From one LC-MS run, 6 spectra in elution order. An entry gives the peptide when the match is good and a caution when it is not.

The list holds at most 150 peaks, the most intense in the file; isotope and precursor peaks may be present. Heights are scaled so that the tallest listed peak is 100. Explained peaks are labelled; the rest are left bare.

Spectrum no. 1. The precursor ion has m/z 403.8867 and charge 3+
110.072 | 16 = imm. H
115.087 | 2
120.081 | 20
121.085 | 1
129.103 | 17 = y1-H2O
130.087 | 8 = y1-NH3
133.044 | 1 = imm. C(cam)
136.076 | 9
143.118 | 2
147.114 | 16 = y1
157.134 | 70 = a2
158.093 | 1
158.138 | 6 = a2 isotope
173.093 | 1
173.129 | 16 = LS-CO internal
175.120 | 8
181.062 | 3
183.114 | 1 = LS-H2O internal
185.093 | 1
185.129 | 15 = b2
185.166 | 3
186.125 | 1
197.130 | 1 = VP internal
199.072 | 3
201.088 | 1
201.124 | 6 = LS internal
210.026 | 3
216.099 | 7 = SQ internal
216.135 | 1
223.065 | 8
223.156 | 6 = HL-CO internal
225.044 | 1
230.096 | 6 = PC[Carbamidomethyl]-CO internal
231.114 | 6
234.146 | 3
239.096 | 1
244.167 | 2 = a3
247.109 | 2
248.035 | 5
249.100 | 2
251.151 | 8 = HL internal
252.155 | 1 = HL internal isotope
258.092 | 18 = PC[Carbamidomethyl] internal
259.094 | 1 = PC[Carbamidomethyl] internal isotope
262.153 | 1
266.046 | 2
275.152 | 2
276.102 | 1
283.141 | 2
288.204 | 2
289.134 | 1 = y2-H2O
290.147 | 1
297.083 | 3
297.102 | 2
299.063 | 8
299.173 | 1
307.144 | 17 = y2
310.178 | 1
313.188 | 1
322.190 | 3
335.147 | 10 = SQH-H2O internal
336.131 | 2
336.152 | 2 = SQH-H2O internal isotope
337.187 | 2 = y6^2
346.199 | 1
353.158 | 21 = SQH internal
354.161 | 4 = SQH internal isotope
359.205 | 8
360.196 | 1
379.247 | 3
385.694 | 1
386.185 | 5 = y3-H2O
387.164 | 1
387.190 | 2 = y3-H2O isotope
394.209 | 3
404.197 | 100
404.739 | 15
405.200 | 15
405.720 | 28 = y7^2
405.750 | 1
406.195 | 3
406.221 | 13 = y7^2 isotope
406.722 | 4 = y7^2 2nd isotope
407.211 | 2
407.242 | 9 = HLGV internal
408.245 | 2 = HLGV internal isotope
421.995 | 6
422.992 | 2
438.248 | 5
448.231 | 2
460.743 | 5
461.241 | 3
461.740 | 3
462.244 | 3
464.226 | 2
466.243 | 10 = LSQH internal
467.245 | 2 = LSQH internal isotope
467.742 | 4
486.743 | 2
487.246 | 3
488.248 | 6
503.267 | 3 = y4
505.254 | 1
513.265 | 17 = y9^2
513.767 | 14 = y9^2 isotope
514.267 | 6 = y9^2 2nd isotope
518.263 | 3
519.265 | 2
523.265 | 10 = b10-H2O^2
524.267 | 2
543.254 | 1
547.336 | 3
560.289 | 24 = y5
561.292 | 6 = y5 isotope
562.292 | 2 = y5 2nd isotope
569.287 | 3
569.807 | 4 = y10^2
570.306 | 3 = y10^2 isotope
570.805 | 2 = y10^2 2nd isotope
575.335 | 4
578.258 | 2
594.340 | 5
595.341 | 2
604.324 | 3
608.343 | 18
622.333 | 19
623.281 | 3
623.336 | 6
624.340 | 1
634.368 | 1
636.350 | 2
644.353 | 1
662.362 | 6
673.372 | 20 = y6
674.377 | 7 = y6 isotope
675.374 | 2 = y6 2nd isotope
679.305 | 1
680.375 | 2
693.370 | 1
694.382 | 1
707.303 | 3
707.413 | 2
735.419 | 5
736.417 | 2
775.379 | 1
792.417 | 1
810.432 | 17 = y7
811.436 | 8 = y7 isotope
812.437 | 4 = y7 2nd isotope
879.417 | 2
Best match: ALSQHLGVPC[Carbamidomethyl]K [0.99]
Bonds covered: 8 of 10; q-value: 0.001; Residues the ladder does not order: S3-Q4, V8-P9

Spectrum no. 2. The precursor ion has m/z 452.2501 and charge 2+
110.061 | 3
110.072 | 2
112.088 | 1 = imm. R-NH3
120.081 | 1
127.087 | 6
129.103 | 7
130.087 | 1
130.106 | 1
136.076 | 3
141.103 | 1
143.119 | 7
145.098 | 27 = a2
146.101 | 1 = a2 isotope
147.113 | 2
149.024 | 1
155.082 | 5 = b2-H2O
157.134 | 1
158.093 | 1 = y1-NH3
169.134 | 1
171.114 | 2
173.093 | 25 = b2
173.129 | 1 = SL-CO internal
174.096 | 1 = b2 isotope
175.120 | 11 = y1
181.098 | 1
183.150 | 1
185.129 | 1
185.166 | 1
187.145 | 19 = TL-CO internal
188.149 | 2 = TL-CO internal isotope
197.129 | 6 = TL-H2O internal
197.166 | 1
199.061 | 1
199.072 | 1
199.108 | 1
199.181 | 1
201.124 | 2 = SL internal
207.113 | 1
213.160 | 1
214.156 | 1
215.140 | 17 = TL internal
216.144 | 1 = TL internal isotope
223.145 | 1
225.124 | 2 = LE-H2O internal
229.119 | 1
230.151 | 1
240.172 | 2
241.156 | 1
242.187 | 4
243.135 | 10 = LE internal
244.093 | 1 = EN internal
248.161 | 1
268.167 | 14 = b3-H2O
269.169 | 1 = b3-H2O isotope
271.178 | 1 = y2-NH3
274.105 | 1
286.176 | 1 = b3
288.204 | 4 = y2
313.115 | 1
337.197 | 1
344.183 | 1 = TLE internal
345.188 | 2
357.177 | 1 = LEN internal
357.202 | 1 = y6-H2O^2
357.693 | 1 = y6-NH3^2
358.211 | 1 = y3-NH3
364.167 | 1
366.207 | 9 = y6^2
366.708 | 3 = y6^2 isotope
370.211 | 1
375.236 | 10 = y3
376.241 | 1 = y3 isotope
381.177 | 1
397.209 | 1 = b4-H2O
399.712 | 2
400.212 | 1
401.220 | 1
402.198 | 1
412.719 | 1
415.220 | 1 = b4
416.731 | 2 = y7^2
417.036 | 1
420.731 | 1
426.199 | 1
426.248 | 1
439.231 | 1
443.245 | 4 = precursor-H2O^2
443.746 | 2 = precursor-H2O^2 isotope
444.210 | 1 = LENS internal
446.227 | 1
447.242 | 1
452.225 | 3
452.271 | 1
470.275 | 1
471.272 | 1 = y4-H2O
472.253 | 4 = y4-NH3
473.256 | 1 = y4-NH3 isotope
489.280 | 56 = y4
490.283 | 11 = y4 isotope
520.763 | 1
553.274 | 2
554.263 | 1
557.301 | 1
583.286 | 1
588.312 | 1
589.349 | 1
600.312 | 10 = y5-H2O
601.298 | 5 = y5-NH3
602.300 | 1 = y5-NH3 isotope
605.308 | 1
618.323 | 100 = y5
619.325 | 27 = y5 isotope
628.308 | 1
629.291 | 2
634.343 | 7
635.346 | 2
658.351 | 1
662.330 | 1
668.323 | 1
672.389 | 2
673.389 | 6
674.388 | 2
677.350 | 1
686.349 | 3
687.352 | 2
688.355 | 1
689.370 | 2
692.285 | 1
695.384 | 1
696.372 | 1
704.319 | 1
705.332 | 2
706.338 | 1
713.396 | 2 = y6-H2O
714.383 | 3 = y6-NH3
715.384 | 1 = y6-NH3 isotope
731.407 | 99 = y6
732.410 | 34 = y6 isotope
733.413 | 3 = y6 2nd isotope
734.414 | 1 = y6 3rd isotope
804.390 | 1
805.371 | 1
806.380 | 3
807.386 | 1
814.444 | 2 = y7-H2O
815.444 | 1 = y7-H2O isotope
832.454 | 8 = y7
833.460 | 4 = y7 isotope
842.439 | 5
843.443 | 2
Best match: ATLENSLR [0.99]
Bonds covered: 7 of 7; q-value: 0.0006; Taxon: Sus scrofa; Residues the ladder does not order: none

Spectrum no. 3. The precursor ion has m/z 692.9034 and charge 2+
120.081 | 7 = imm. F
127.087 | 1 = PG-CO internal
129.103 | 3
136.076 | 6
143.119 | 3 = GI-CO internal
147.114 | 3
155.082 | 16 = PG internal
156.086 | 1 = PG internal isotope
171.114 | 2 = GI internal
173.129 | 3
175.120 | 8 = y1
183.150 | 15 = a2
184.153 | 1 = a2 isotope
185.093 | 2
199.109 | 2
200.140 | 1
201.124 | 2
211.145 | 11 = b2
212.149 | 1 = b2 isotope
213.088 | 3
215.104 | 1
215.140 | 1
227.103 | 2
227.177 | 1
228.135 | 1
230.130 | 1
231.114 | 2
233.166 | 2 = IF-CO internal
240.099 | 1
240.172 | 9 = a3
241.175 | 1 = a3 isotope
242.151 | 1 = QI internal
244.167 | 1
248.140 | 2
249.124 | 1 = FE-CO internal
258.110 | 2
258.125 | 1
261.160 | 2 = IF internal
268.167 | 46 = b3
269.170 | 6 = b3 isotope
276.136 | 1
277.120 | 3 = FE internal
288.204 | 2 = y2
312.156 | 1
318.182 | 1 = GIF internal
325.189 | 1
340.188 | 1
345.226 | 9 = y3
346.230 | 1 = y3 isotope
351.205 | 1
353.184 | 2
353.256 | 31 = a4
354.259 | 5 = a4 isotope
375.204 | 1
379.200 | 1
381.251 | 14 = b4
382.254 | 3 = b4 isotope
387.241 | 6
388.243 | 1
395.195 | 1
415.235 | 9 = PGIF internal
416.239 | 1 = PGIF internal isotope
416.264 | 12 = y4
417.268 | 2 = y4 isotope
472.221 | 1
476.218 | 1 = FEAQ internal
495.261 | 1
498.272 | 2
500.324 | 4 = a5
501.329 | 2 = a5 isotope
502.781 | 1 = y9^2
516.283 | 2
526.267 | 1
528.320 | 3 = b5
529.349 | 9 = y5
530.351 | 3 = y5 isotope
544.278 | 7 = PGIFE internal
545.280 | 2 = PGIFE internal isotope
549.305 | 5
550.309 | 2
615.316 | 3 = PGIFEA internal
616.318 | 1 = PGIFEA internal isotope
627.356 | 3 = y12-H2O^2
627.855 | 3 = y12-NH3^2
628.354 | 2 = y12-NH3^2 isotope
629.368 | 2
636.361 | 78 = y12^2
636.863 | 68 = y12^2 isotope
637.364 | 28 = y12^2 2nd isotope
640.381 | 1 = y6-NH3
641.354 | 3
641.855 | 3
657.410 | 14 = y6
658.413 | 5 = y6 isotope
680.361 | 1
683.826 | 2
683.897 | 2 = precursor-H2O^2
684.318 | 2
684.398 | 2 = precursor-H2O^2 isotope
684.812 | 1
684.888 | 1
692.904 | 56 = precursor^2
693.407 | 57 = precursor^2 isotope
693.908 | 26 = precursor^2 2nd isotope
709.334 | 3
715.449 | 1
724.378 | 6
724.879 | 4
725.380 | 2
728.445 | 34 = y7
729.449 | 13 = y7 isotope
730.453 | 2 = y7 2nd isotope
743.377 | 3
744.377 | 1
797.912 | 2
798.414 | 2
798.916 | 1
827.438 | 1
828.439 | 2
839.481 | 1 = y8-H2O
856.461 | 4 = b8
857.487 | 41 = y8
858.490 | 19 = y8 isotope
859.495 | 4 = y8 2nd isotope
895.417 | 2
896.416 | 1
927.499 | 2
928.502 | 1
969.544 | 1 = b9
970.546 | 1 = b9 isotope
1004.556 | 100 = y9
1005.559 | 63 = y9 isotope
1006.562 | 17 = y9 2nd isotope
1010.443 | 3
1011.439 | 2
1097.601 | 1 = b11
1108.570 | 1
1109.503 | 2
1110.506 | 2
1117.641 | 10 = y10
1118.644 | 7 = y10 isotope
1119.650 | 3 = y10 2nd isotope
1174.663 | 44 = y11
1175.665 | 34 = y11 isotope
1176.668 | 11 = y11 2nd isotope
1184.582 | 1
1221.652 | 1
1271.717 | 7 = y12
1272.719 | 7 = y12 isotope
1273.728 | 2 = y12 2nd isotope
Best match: LPGIFEAQIAGLR [0.99]
Bonds covered: 12 of 12; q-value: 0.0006; Residues the ladder does not order: none

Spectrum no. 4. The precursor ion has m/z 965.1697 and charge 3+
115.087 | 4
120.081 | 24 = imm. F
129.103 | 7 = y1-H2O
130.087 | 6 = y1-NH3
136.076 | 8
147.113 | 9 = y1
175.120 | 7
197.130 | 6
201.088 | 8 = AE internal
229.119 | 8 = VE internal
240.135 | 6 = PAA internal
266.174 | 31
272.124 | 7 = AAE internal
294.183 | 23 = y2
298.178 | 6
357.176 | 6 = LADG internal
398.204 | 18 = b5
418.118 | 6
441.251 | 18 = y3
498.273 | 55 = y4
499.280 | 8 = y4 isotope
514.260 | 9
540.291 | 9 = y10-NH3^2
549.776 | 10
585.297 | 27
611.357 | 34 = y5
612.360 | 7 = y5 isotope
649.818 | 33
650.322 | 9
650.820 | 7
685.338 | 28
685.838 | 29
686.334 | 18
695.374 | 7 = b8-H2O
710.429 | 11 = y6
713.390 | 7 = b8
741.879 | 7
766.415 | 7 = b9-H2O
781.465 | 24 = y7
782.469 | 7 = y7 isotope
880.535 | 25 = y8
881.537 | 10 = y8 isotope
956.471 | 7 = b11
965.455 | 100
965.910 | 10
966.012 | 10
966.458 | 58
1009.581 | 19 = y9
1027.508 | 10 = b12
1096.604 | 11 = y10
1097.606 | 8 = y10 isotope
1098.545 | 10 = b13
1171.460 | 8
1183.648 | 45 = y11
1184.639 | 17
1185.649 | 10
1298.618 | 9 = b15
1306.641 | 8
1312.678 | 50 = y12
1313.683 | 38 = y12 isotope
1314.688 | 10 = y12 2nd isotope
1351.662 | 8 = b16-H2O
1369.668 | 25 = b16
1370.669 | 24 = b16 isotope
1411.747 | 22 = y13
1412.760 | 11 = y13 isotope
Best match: TGPAATTLADGAAAEALVESSEVAVIGFFK [0.99]
Bonds covered: 20 of 29; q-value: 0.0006; Residues the ladder does not order: T1-A5, T6-L8, A9-G11, A14-E15

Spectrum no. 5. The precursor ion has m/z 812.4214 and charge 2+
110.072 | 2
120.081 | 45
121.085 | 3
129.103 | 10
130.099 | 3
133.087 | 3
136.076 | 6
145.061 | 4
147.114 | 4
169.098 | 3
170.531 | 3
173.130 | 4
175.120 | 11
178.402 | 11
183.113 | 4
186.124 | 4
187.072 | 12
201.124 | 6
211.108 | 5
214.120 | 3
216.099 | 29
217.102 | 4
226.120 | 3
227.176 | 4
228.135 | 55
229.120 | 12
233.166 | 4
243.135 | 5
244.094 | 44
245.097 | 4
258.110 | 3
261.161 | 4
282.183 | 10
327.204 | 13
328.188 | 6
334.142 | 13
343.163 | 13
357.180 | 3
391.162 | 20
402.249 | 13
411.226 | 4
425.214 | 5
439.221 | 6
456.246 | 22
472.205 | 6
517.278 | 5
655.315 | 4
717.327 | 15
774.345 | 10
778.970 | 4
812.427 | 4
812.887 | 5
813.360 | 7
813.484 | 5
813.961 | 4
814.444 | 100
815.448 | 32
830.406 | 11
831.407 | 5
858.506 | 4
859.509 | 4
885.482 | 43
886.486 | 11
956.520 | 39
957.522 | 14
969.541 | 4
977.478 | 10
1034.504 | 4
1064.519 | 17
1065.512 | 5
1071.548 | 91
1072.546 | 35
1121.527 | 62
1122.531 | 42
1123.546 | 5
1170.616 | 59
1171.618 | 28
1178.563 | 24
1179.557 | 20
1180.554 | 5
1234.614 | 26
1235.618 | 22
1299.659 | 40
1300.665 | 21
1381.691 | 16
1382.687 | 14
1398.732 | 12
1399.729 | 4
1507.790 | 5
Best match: unknown

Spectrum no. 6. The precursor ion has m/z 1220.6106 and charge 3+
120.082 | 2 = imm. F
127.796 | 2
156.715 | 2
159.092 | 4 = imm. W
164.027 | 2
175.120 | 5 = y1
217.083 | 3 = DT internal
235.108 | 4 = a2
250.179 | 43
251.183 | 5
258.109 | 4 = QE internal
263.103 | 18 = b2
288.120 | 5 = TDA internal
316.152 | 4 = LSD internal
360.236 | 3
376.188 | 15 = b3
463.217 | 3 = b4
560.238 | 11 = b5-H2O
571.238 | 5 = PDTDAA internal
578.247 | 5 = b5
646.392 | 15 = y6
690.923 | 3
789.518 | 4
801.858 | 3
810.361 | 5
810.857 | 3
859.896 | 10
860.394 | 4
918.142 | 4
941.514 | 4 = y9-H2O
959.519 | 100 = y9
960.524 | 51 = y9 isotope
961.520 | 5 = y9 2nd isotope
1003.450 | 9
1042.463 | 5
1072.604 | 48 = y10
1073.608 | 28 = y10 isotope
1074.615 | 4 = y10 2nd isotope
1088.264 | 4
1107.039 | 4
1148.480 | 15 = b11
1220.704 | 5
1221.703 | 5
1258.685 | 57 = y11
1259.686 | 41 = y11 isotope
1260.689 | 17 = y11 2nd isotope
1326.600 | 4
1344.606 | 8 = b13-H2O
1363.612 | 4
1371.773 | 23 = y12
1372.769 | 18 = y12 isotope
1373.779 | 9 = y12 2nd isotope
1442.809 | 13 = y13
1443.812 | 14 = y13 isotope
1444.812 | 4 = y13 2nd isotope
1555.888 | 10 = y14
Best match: DFLSDPDTDAATIQEVSEAVLALWLPTDSATVLR [0.90]
Bonds covered: 13 of 33; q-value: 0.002; Residues the ladder does not order: D1-F2, P6-A11, T12-V20, P26-D28, S29-L33

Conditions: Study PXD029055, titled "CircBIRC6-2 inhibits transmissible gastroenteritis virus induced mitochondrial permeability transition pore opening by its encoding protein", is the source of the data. Sample from Sus scrofa domesticus. Porcine IPEC-J2 cells overexpressing Flag-tagged BIRC6-236aa were infected with the virus. Lysates were immunoprecipitated with anti-Flag or control IgG in two replicates to identify interacting proteins, and one run analysed BIRC6-236aa peptides. Experimental condition: strain: IPEC-J2; material: cells; genotype: overexpression of Flag-BIRC6-236aa; treatment: TGEV infection; dose: 1 MOI; time: 12 h after infection; extract: IgG control immunoprecipitate. Peptides were produced with trypsin as the protease. Fragmentation: HCD; instrument: Orbitrap Fusion Lumos.